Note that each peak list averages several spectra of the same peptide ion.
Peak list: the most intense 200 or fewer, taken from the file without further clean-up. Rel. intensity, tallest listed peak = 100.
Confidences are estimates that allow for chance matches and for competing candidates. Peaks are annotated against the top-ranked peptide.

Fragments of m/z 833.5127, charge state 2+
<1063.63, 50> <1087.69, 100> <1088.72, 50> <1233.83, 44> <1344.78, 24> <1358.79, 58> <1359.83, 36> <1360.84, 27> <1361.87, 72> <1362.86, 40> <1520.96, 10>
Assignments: 1063.63: y7 | 1233.83: y9 +AV
Best match: (itraq8)-QAVTIPVMAK(itraq8)
Est. probability: 0.60

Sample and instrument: Organism(s): Arabidopsis thaliana. The technique used to fragment the peptides was CID. The fragment scans are low resolution (about ±0.5 m/z).